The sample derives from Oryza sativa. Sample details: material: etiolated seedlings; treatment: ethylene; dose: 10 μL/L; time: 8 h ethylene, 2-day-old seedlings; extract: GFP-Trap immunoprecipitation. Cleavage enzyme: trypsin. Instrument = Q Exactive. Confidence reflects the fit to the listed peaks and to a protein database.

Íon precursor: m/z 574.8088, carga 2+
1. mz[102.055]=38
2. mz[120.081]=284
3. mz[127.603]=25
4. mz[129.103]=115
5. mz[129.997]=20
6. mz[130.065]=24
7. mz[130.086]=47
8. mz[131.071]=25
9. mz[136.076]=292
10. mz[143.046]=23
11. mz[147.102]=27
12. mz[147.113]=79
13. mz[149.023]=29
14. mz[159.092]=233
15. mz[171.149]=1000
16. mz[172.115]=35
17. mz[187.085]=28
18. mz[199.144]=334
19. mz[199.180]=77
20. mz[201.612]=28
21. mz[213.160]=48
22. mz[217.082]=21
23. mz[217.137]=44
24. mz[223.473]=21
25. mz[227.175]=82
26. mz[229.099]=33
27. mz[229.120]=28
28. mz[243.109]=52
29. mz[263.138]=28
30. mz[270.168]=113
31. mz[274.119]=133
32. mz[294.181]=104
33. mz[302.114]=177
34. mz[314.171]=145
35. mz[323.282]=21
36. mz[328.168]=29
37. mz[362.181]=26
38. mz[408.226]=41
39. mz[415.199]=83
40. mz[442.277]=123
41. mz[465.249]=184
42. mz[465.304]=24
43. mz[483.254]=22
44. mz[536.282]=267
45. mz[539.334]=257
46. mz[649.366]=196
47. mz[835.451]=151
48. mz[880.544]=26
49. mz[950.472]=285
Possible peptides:
#1 VVDWLAGNFK (high)
Modified residues: none | Elemental formula: C55H81N13O14 | Monoisotopic mass: 1147.6026 Da | Error: +0.4 ppm | Cleavages seen: 8 of 9
Annotation: 147.113 = y1, 294.181 = y2, 408.226 = y3, 465.249 = y4, 536.282 = y5, 649.366 = y6, 835.451 = y7, 950.472 = y8, 199.144 = b2, 314.171 = b3, 129.103 = y1-H2O, 130.086 = y1-NH3, 171.149 = a2, 243.109 = internal-AGN, 274.119 = internal-DW-CO, 302.114 = internal-DW, 415.199 = internal-DWL, 120.081 = imm. F, 159.092 = imm. W